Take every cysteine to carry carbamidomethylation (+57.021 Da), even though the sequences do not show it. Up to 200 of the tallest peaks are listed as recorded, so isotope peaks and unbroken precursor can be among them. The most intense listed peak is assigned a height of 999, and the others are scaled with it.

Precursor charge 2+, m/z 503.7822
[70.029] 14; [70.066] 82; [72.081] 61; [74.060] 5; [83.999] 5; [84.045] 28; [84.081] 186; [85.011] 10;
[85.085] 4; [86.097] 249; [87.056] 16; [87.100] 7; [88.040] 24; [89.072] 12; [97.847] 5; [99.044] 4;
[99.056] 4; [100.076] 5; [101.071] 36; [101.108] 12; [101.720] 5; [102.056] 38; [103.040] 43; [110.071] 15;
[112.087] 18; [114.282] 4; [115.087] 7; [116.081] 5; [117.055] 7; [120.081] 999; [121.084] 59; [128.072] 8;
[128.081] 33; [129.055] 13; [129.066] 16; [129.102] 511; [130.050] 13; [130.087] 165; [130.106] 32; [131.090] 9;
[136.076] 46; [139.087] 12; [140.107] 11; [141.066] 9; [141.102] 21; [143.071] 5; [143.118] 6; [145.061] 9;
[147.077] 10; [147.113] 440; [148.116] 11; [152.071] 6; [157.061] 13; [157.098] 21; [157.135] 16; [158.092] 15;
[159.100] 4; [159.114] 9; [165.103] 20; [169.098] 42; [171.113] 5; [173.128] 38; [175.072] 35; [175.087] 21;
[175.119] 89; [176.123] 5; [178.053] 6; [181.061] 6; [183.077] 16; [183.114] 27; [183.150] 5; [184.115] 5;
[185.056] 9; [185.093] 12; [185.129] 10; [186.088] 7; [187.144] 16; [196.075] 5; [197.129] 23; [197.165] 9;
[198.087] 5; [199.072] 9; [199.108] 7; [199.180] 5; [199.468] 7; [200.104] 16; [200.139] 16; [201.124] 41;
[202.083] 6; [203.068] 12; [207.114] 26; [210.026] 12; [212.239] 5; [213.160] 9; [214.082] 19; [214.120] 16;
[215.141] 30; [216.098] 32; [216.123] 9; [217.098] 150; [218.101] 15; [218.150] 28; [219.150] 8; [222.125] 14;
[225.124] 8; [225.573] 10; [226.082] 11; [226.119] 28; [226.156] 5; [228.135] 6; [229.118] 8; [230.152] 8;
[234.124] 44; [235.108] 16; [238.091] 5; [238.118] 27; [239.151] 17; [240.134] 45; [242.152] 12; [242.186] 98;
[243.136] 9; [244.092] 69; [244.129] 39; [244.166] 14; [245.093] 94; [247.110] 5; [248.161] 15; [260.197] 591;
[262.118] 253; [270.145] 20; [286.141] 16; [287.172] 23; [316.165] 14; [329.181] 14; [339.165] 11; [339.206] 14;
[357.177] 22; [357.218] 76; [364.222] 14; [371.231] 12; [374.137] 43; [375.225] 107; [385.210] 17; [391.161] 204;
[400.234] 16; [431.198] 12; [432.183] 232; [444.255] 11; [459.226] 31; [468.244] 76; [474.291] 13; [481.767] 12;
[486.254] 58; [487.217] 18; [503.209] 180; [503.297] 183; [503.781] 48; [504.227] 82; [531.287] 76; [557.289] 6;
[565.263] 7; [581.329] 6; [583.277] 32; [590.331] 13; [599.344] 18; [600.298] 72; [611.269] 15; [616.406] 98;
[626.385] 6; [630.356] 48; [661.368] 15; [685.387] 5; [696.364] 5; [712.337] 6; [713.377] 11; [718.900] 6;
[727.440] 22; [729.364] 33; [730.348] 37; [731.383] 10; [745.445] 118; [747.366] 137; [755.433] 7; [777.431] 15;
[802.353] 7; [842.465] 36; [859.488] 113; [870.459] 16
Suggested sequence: FNEIKDIK - high
PTMs: none
Molecular formula: C46H75N11O14
Monoisotopic mass: 1005.5495 Da
Mass error: +0.3 ppm
Share of listed intensity explained: 63%
Species: Saccharomyces cerevisiae
Neutral mass: 1005.550 Da
Order not shown by the fragments: I4-K5
Marked peaks: 147.113 y1 | 260.197 y2 | 375.225 y3 | 616.406 y5 | 745.445 y6 | 859.488 y7 | 262.118 b2 | 391.161 b3 | 747.366 b6 | 129.102 y1-H2O | 130.087 y1-NH3 | 242.186 y2-H2O | 727.440 y6-H2O | 364.222 y6-H2O²⁺ | 842.465 y7-NH3 | 245.093 b2-NH3 | 374.137 b3-NH3 | 487.217 b4-NH3 | 729.364 b6-H2O | 730.348 b6-NH3 | 234.124 a2 | 503.781 prec²⁺ | 201.124 int DI-CO | 215.141 int EI-CO | 216.098 int NE-CO | 225.124 int EI-H2O | 226.082 int NE-H2O | 229.118 int DI | 243.136 int EI | 244.092 int NE | 244.129 int KD | 339.165 int NEI-H2O | 357.177 int NEI | 371.231 int EIK | 486.254 int EIKD | 84.045 immonium E-H2O | 84.081 immonium K-NH3 | 86.097 immonium L/I | 87.056 immonium N | 88.040 immonium D | 101.108 immonium K | 102.056 immonium E | 120.081 immonium F | 85.085 immonium K-NH3+i | 87.100 immonium L/I+i | 121.084 immonium F+i | 130.106 y1-H2O+i | 131.090 y1-NH3+i | 148.116 y1+i

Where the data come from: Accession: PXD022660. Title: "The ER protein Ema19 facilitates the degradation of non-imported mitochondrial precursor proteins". Species listed for the study: Chlamydomonas reinhardtii and Saccharomyces cerevisiae. The sample: material: cell lysate; medium: full medium with 2% glucose; extract: GFP-Trap co-immunoprecipitation, on-bead tryptic digest. The enzyme used for digestion was trypsin. These spectra were measured on Q Exactive HF. Fragment peaks have been charge-reduced to 1+ wherever their charge could be determined.